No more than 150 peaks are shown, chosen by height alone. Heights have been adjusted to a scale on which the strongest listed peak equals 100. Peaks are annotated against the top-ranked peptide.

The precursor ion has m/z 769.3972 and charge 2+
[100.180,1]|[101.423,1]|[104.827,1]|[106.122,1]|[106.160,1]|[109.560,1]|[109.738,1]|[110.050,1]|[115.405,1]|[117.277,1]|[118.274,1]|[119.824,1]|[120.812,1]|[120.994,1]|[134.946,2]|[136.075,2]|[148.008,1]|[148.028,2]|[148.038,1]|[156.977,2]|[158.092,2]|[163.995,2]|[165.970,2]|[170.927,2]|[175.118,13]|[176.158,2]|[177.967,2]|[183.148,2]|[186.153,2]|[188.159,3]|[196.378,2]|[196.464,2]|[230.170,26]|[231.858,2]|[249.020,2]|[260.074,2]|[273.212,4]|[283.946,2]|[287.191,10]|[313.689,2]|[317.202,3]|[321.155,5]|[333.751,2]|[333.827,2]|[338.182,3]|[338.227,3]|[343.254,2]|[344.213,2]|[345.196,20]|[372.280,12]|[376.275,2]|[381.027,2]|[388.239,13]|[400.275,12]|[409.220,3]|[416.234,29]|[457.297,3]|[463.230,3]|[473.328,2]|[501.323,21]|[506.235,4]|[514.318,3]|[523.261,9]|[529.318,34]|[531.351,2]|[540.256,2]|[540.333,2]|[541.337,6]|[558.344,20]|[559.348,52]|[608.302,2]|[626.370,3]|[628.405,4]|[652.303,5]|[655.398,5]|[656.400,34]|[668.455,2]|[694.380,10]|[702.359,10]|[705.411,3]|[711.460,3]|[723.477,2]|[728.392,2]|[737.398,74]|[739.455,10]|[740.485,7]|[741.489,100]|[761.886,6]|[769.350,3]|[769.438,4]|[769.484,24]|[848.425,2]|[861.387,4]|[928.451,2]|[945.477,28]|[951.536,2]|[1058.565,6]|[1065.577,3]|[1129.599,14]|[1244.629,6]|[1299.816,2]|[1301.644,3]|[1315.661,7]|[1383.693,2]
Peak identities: 175.12 -> y_1 +R; 338.18 -> y_2 +Y; 409.22 -> y_3 +A; 523.26 -> y_4 +N; 652.30 -> y_5 +E; 345.20 -> b_1 +[+229.1629]-D; 416.23 -> b_2 +A; 529.32 -> b_3 +L; 626.37 -> b_4 +P; 739.46 -> b_5 +L; 158.09 -> y_1-NH3; 321.16 -> y_2-NH3; 506.24 -> y_4-NH3; 848.43 -> y_7-CH4SO; 945.48 -> y_8-CH4SO; 1058.57 -> y_9-CH4SO; 1129.60 -> y_10-CH4SO; 951.54 -> b_7-CH4SO; 1065.58 -> b_8-CH4SO; 317.20 -> a_1; 388.24 -> a_2; 501.32 -> a_3; 711.46 -> a_5; 737.40 -> parent-CH4SO++; 136.08 -> imm Y; 230.17 -> whole tag
Matches:
- [+229.1629]-DALPLM[+15.9949]ENAYR, 0.99
Modifications: a TMT 6/10/11-plex tag on the N-terminus and oxidation on M6; Elemental formula: C64[13C]4H109N16[15N]O21S; Monoisotopic mass: 1536.7809 Da; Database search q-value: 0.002; Stretches of unproven order: none

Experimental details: The protease used was trypsin. For these measurements the instrument was Orbitrap Fusion Lumos.